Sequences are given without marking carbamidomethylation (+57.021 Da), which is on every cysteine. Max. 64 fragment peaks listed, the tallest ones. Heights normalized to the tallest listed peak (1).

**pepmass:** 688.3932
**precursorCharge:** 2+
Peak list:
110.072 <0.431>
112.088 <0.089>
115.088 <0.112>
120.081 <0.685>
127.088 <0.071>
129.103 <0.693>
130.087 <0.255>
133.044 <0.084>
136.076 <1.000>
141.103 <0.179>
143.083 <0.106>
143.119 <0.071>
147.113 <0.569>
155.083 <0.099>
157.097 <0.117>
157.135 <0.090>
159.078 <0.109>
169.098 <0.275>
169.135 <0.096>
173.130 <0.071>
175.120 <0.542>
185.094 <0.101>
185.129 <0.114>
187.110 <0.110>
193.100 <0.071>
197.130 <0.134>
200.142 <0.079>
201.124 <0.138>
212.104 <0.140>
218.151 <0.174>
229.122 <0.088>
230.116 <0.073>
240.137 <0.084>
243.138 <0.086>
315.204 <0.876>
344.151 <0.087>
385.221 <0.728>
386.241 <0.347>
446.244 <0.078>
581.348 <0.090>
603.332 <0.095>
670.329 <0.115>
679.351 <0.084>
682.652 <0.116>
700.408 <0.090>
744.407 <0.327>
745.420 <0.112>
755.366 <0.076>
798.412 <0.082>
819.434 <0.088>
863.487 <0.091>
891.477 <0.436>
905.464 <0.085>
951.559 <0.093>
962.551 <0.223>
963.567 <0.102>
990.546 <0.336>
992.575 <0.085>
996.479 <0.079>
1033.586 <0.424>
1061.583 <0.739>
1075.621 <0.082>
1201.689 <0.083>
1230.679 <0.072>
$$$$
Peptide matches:
#1 RLDPVYFVAPAK | 99%
Calculated mass: 1374.7660 Da
Mass error: +4.3 ppm
Bonds covered: 8 of 11
Protein: Laminin subunit gamma-2 (LAMC2, Q13753)
Residues: 245-256
Observed mass: 1374.772 Da
Order taken from the database: R1-D3, P4-V5
Peak assignments:
immonium R-17	112.088
immonium F	120.081
y1-18	129.103
y1-17	130.087
immonium Y	136.076
internal-AP-28	141.103
y1	147.113
internal-AP	169.098
internal-PV-28	169.135
internal-PV	197.130
y2-18	200.142
y2-17	201.124
y2	218.151
internal-APA	240.137
y3	315.204
b3	385.221
y4	386.241
b7(2+)	446.244
b5	581.348
b6	744.407
a7	863.487
b7	891.477
a8	962.551
b8	990.546
a9	1033.586
b9	1061.583

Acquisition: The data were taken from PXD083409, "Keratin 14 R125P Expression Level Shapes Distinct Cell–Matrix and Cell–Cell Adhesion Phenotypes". Source species: Homo sapiens. Recorded for this sample: material: integrin adhesion complexes from keratinocytes; time: 72 h culture; extract: DTBP-crosslinked integrin adhesion complex isolation, in-gel trypsin digestion. Proteolytic enzyme: trypsin. Source instrument: Q Exactive HF.